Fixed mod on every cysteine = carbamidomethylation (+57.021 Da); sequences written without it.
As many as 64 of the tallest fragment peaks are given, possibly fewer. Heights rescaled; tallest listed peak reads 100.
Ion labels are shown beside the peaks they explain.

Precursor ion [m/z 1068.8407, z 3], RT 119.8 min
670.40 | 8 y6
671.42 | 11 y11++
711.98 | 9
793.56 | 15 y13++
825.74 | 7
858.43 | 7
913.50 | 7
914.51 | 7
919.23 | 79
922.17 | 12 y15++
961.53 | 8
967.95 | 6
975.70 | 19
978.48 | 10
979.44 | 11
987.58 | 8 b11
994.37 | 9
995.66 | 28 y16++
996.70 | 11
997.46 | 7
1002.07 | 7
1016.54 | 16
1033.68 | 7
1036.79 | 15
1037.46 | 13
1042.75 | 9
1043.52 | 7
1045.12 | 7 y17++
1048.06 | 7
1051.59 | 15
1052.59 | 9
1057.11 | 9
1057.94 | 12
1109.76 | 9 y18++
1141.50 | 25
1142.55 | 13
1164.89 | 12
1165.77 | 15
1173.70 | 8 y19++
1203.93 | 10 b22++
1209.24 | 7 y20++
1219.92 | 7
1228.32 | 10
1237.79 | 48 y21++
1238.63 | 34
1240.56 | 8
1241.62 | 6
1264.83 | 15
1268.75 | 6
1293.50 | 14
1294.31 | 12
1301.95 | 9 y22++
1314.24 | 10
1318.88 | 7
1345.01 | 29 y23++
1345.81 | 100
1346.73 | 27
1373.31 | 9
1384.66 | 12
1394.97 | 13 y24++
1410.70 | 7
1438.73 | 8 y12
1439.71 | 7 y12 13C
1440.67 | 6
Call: TGSGNVSQGAQEVFQEFPHEYIEPESLPK (99%)
PTMs: none; Chemical formula: C142H210N36O49; Monoisotopic mass: 3203.5047 Da; Intensity explained: 26%; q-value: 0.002; Observed mass: 3203.500 Da; Cleavage: one end was not made by the enzyme

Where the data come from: The sample is from Magallana gigas. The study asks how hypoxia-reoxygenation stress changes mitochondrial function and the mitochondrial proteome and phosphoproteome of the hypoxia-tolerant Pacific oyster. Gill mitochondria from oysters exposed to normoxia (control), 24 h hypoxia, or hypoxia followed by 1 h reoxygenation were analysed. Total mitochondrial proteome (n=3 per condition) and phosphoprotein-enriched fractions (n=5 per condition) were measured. Sample conditions: material: gill mitochondria; extract: phosphoprotein-enriched mitochondrial proteins. For digestion, trypsin was used. Fragmentation technique: CID. Fragment m/z values are accurate only to about 0.5.